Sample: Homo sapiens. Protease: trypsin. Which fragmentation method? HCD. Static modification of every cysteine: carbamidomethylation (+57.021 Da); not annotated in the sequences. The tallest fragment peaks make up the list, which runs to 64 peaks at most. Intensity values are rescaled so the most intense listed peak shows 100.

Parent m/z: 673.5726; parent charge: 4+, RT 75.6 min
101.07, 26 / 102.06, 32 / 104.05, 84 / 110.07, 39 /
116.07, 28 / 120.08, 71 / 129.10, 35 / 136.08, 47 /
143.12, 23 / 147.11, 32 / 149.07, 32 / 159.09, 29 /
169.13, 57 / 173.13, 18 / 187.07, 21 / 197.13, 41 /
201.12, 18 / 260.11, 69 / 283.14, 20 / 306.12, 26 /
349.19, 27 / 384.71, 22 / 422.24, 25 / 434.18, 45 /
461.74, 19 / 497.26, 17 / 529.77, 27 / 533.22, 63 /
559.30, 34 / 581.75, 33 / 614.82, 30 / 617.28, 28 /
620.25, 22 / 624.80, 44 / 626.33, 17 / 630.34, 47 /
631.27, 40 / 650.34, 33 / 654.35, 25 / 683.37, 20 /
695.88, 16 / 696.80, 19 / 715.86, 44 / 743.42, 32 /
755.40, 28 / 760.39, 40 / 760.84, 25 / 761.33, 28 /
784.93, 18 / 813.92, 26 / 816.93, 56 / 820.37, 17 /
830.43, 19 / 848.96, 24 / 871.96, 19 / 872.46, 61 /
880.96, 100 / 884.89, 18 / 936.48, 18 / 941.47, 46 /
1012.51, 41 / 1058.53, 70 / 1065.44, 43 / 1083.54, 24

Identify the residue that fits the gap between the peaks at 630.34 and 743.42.
Measured gap 113.08 versus residue mass 113.08: a match to leucine or isoleucine (L/I).

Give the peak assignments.
101.07: imm(Q)
102.06: imm(E)
104.05: imm(M)
110.07: imm(H)
120.08: imm(F)
129.10: y1-H2O
147.11: y1
159.09: imm(W)
169.13: int PV-CO
187.07: int GE
197.13: int PV
260.11: int MAG
306.12: b3
422.24: y3
434.18: b4
529.77: y9²⁺
533.22: b9²⁺
559.30: y4
581.75: b10²⁺
614.82: y11²⁺
620.25: b5
630.34: y5
650.34: y12²⁺
696.80: b12²⁺
715.86: y13²⁺
743.42: y6
813.92: y15²⁺
872.46: y7
1058.53: y9
1065.44: b9

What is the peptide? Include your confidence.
{"[Gln->pyro-Glu]-QGHQWKDSDPVMAGIGEEIAHFQK": 0.99}

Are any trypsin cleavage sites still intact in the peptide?
1 skipped, after K6.

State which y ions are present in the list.
y1, y3, y4, y5, y6, y7, y9, y11, y12, y13 and y15.

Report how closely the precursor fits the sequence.
The theoretical m/z is 673.5710, which gives an error of +2.4 ppm.